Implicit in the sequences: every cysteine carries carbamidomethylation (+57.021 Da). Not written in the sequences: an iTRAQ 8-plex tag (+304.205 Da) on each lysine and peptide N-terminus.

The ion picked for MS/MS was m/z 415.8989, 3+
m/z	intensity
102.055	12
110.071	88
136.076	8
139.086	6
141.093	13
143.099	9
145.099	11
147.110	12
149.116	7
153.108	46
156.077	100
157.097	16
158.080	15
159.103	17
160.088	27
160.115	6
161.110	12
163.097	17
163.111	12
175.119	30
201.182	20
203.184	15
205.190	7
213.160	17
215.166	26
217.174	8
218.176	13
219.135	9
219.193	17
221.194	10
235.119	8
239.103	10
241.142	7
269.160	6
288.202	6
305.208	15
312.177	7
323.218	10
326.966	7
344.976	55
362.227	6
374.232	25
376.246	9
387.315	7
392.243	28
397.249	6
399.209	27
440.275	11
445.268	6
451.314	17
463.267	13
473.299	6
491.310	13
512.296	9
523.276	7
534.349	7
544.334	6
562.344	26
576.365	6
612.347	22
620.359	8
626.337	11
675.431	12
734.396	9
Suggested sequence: SVENISHR
Estimated confidence: very strong
Modified residues: only the fixed ones
Error: -2.5 ppm
Explained intensity: 24%
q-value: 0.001
From protein: Putative leucine-rich repeat and calponin-likey domain-containing protein 1 isoform X2 (C7M84_001789, A0A3R7QVA0)
Location: 408-415
Measured neutral mass: 1244.675 Da
Ions assigned: {"Imm-E": 102.055, "Imm-H": 110.071, "y1": 175.119, "y2": 312.177, "b1": 392.243, "y3": 399.209, "b2-H2O": 473.299, "b2": 491.310, "y4": 512.296, "b3": 620.359, "y5": 626.337, "b4": 734.396}

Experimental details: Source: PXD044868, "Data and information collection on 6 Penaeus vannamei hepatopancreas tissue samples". The analysed material came from Penaeus vannamei. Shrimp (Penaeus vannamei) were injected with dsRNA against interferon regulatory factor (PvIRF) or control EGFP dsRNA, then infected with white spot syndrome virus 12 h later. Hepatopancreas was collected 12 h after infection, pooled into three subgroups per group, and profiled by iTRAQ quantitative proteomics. Conditions of this sample: material: hepatopancreas; treatment: white spot syndrome virus infection; time: 12 h post infection. Proteins were proteolysed with trypsin. Instrument: Q Exactive HF.